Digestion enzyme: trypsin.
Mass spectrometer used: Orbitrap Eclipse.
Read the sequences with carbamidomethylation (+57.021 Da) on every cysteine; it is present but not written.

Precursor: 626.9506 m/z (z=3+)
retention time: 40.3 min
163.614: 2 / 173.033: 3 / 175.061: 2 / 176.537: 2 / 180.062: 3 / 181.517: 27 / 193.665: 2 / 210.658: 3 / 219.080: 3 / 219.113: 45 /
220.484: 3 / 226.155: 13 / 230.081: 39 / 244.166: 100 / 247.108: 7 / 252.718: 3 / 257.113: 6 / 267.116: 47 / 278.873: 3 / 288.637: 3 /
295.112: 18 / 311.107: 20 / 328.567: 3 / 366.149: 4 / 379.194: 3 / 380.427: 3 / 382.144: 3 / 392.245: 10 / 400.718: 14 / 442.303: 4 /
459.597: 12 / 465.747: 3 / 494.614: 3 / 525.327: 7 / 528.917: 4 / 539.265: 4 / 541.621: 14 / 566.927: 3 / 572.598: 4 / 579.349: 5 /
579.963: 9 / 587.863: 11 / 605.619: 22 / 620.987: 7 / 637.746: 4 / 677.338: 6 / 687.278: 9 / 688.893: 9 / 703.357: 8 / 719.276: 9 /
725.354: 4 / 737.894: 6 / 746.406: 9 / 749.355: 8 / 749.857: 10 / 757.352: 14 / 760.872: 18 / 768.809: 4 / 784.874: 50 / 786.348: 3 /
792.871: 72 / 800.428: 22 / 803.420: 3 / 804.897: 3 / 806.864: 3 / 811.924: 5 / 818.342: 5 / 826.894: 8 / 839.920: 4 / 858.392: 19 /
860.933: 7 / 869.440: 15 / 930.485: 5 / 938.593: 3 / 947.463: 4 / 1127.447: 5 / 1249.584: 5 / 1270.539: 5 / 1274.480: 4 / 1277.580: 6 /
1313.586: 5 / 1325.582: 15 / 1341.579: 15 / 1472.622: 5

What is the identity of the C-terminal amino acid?
Lysine [K].

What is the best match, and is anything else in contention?
YMACCLM[Oxidation]YRGDVVPK
Match confidence: 99%

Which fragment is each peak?
226.155 → y2-18
244.166 → y2
267.116 → a2
295.112 → b2
366.149 → b3
442.303 → y4
528.917 → y13^3+
572.598 → y14^3+
605.619 → parent-64^3+
677.338 → y11^2+
719.276 → b11^2+
725.354 → y12-64^2+
757.352 → y12^2+
760.872 → y13-64^2+
768.809 → b12^2+
792.871 → y13^2+
818.342 → b13^2+
858.392 → y14^2+
1472.622 → b12-64